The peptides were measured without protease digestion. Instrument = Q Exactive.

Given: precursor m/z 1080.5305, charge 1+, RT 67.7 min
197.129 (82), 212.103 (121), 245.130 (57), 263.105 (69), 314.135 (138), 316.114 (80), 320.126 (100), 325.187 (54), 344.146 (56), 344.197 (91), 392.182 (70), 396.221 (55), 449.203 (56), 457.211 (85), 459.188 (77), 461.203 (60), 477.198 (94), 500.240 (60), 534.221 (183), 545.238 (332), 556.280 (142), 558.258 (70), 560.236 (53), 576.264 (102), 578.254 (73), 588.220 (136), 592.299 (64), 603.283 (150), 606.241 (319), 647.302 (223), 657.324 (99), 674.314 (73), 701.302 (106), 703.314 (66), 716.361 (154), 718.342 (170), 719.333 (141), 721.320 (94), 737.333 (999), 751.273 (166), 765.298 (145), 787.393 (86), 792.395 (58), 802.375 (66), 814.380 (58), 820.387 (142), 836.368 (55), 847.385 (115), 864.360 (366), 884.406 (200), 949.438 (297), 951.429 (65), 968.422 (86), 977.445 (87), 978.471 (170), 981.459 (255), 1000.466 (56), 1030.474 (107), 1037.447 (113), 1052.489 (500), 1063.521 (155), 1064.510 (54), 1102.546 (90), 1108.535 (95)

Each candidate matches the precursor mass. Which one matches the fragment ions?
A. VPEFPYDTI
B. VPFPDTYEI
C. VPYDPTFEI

Select B (VPFPDTYEI). b and y ions that find a matching peak: 4 for A, 9 for B and 5 for C.

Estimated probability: 99%
Ion assignments: b2 = 197.129, int(PDT) = 314.135, b3 = 344.197, int(PFPD) = 457.211, int(FPDT) = 461.203, int(PDTY) = 477.198, b5 = 556.280, int(PFPDT) = 558.258, int(PDTYE) = 606.241, b6 = 657.324, y6-H2O = 719.333, int(PFPDTY) = 721.320, y6 = 737.333, a7 = 792.395, b7-H2O = 802.375, b7 = 820.387, y7 = 884.406, b8 = 949.438, y8 = 981.459